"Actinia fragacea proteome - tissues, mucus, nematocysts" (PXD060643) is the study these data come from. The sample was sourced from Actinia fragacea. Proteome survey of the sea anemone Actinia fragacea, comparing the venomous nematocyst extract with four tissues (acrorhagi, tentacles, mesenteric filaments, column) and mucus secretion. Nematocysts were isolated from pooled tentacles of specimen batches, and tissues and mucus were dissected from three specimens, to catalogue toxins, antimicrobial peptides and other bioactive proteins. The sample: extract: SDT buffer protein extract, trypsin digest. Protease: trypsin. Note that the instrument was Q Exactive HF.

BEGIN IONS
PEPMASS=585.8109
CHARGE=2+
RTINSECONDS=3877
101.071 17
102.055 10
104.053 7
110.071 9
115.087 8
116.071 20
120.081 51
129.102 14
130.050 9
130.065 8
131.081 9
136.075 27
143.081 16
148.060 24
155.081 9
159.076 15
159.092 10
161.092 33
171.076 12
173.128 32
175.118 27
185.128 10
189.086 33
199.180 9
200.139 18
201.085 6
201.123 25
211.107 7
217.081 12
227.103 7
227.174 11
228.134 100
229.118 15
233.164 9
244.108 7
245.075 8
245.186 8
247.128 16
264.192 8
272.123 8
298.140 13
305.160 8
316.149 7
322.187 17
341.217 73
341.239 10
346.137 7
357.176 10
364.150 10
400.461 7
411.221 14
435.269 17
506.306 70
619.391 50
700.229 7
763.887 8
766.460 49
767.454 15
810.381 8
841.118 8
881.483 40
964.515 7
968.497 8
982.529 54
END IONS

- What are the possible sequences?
  - TSTDFIAIFR (confidence 0.99)

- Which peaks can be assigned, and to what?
  immonium F 120.081
a2 161.092
b2-H2O 171.076
y1 175.118
b2 189.086
b3-H2O 272.123
y2-NH3 305.160
y2 322.187
internal TDF-H2O 346.137
internal TDF 364.150
y3 435.269
y4 506.306
y5 619.391
y6 766.460
y7 881.483
y8-H2O 964.515
y8 982.529

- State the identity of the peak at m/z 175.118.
  m/z 175.118 is y1: the last residue (R), charge 1+.

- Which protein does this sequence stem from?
  Calretinin-like isoform X1 (LOC116306418, A0A6P8IY05, Actinia tenebrosa), residues 55 to 64.